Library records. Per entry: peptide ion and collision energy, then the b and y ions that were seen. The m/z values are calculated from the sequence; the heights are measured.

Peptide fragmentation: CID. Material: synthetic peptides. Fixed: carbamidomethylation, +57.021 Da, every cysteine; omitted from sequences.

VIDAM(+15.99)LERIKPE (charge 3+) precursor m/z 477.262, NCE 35
213.160/5 (b2)
551.800/3 (y9^2)
609.313/100 (y10^2)
641.863/1 (b11^2)
659.343/1 (b6)
665.855/3 (y11^2)

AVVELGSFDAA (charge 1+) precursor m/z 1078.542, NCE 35
399.224/2 (b4)
512.308/6 (b5)
567.241/4 (y6)
569.329/6 (b6)
656.361/12 (b7)
680.325/14 (y7)
803.430/29 (b8)
809.368/13 (y8)
908.436/9 (y9)
918.457/54 (b9)
989.494/100 (b10)

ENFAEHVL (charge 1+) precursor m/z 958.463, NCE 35
368.229/5 (y3)
497.272/2 (y4)
568.309/2 (y5)
591.241/2 (b5)
715.377/3 (y6)
728.300/31 (b6)
827.368/100 (b7)
829.420/3 (y7)

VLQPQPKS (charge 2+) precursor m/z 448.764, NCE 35
213.160/30 (b2)
331.198/20 (y3)
341.218/45 (b3)
342.687/24 (y6^2)
396.242/4 (b7^2)
399.229/7 (y7^2)
556.309/100 (y5)
566.330/10 (b5)
684.367/40 (y6)
797.452/2 (y7)

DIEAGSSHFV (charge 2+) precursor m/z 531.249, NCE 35
229.118/51 (b2)
265.155/16 (y2)
317.153/2 (y6^2)
352.672/1 (y7^2)
358.161/40 (b3)
399.175/12 (b8^2)
402.214/14 (y3)
417.193/24 (y8^2)
429.198/60 (b4)
472.709/11 (b9^2)
473.735/17 (y9^2)
486.219/32 (b5)
489.246/29 (y4)
573.251/11 (b6)
576.278/23 (y5)
633.299/99 (y6)
660.284/4 (b7)
704.336/77 (y7)
797.342/24 (b8)
833.379/100 (y8)
944.411/16 (b9)
946.463/4 (y9)